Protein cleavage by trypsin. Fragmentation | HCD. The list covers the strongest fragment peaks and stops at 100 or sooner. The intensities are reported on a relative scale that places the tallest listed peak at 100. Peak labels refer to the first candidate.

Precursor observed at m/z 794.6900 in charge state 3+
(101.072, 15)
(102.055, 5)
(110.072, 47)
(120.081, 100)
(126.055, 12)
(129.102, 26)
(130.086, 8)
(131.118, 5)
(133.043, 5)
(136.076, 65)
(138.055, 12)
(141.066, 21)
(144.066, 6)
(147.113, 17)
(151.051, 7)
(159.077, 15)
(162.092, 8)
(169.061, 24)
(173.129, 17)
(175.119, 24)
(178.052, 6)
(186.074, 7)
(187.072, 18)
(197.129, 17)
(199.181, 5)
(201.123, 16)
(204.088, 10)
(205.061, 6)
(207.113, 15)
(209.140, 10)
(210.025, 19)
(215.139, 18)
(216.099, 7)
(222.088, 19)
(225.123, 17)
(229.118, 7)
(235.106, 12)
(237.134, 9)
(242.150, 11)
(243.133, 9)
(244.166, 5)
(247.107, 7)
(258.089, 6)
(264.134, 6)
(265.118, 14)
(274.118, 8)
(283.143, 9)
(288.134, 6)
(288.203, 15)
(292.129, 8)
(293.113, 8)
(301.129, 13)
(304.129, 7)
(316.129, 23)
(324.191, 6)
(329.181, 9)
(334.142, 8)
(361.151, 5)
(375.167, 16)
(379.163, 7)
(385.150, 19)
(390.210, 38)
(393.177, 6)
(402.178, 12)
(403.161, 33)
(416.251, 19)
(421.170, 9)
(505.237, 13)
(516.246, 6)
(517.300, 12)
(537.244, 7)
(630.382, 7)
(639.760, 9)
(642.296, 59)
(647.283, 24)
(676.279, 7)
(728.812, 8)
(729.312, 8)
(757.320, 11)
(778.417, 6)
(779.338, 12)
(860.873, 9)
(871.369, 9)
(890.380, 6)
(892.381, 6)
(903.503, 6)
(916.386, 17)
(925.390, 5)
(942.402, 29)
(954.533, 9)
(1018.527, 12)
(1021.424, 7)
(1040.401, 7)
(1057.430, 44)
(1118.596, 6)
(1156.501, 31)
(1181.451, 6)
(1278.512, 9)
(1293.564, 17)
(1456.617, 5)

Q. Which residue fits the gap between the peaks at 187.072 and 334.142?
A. The peaks are 147.070 apart, matching phenylalanine (F) with residue mass 147.068.

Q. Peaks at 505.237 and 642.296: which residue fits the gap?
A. The separation is 137.059, consistent with histidine (H) at residue mass 137.059.

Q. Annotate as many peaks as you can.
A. 175.119 (y1 +R), 390.210 (y3 +QS), 505.237 (y4 +D), 642.296 (y5 +H), 757.320 (y6 +D), 379.163 (y6++), 871.369 (y7 +N), 942.402 (y8 +A), 1057.430 (y9 +D), 1156.501 (y10 +V), 1293.564 (y11 +H), 647.283 (y11++), 1456.617 (y12 +Y), 728.812 (y12++), 779.338 (y13++ +T), 860.873 (y14++ +Y), 187.072 (b2 +[+42.0106]-GS), 334.142 (b3 +F), 421.170 (b4 +S), 1040.401 (y9-NH3), 916.386 (y15-NH3++), 169.061 (b2-H2O), 316.129 (b3-H2O), 403.161 (b4-H2O), 516.246 (b5-H2O), 159.077 (a2), 393.177 (a4), 173.129 (int(SI-CO)), 201.123 (int(SI)), 207.113 (int(SF-CO)), 209.140 (int(HV-CO)), 216.099 (int(QS)), 235.106 (int(SF)), 237.134 (int(HV)), 242.150 (int(IQ)), 247.107 (int(YT-H2O)), 264.134 (int(QY-CO)), 265.118 (int(YT)), 292.129 (int(QY)), 301.129 (int(YH)), 329.181 (int(SIQ)), 402.178 (int(TYH)), 101.072 (immonium Q), 110.072 (immonium H), 120.081 (immonium F), 136.076 (immonium Y), 729.312 (y12++ 13C)

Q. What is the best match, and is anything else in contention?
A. [+42.0106]-GSFSIQYTYHVDANDHDQSR
Est. probability: 90%

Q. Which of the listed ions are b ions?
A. b2, b3 and b4.

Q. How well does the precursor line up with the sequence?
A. The error is +7.3 ppm relative to the theoretical m/z of 794.6842.